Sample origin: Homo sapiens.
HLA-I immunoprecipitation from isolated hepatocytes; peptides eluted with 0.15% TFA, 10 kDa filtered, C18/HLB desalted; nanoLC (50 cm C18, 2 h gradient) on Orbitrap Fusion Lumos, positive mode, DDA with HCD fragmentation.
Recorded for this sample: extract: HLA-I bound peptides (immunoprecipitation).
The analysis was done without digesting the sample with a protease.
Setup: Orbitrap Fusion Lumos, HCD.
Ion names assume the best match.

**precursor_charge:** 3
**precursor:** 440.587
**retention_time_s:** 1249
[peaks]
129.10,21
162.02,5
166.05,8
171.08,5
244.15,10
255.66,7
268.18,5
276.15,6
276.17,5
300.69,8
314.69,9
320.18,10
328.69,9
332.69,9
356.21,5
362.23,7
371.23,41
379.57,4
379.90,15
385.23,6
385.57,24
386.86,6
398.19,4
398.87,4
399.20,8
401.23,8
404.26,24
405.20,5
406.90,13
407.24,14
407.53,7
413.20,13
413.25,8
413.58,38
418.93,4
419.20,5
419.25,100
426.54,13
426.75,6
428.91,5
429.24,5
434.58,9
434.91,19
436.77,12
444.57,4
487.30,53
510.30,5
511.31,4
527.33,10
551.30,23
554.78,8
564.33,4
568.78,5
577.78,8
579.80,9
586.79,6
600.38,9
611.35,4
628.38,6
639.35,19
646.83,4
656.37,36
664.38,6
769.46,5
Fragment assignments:
| m/z | ion |
|---|---|
| 276.17 | y2 +RT |
| 404.26 | y3 +K |
| 551.30 | y4 +M[Oxidation] |
| 276.15 | y4++ |
| 664.38 | y5 +I |
| 332.69 | y5++ |
| 527.33 | b4 |
| 656.37 | b5 +E |
| 328.69 | b5++ |
| 769.46 | b6 +I |
| 385.23 | b6++ |
| 487.30 | y4-CH4SO |
| 244.15 | y4-CH4SO++ |
| 600.38 | y5-CH4SO |
| 300.69 | y5-CH4SO++ |
| 268.18 | b2-NH3 |
| 510.30 | b4-NH3 |
| 255.66 | b4-NH3++ |
| 639.35 | b5-NH3 |
| 320.18 | b5-NH3++ |
| 628.38 | a5 |
| 419.25 | parent-CH4SO+++ |
| 434.58 | parent-H2O+++ |
| 434.91 | parent-NH3+++ |
Shortlist:
- KRLEEIM[Oxidation]KRT (prob. 60%)
- KRIEEIM[Oxidation]KRT (prob. 35%)